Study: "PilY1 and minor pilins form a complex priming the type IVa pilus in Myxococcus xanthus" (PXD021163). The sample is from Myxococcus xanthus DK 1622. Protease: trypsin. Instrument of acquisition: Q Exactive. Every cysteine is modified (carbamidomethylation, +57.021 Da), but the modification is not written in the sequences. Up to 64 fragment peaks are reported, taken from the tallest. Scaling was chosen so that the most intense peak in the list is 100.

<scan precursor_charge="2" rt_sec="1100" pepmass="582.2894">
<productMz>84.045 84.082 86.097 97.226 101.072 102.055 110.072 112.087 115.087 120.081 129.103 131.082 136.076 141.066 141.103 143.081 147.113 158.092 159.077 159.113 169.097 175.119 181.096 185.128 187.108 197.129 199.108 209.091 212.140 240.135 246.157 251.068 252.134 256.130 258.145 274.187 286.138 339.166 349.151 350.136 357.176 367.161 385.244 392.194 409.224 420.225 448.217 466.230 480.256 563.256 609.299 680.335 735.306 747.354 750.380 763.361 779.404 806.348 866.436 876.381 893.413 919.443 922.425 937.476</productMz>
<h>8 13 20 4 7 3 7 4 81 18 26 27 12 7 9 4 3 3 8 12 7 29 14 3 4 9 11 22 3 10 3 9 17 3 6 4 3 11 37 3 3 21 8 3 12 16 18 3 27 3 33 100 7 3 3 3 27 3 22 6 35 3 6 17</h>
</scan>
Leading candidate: EPASVAEAYAR
Chance of being right: 99%
Molecular formula: C50H78N14O18; Monoisotopic mass: 1162.5619 Da; Mass error: +2.1 ppm; Bond coverage: 9 of 10; Protein: Uncharacterized protein (MXAN_4011, Q1D582); Position in protein: 44-54; Taxon: Myxococcus xanthus; Measured neutral mass: 1162.564 Da; Residues whose order the peaks leave open: E1-P2
Assignments: immonium E-H2O (84.045), a(1) (102.055), immonium R-NH3 (112.087), AS-CO internal (131.082), immonium Y (136.076), AS-H2O internal (141.066), PA-CO internal (141.103), y(1)-NH3 (158.092), AS internal (159.077), SV-CO internal (159.113), PA internal (169.097), y(1) (175.119), SV internal (187.108), a(2) (199.108), b(2)-H2O (209.091), ASV-H2O internal (240.135), y(2) (246.157), PAS internal (256.130), ASV internal (258.145), b(4)-H2O (367.161), y(3)-NH3 (392.194), y(3) (409.224), b(5)-H2O (466.230), y(4) (480.256), y(5) (609.299), y(6) (680.335), y(7) (779.404), y(8) (866.436), y(9) (937.476)